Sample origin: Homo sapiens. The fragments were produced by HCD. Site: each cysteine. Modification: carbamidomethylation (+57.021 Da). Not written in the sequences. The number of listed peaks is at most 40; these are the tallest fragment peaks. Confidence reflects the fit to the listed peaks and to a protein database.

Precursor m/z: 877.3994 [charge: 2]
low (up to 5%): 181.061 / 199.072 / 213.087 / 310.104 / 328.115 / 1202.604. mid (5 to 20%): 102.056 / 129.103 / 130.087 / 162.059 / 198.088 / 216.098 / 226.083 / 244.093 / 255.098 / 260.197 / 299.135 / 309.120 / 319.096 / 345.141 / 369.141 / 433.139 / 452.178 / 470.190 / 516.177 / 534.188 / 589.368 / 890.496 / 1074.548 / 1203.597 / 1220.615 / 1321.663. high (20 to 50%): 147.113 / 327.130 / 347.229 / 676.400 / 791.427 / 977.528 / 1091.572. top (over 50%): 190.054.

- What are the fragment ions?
  589.368: y5; 676.400: y6; 791.427: y7; 890.496: y8; 977.528: y9; 1091.572: y10; 1220.615: y11; 1321.663: y12; 190.054: b1; 319.096: b2; 433.139: b3; 534.188: b4; 1074.548: y10-NH3; 1202.604: y11-H2O; 1203.597: y11-NH3; 255.098: b2-CH4SO; 369.141: b3-CH4SO; 470.190: b4-CH4SO; 516.177: b4-H2O; 162.059: a1; 198.088: internal-NT-H2O; 216.098: internal-NT; 226.083: internal-EN-H2O; 244.093: internal-EN; 327.130: internal-ENT-H2O; 345.141: internal-ENT; 102.056: imm(E)

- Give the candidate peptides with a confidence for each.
  * [Acetyl]-M[Oxidation]ENTENSVDSKSIKN	0.99

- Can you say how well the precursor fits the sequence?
  Calculated m/z 877.3991 implies an error of +0.4 ppm.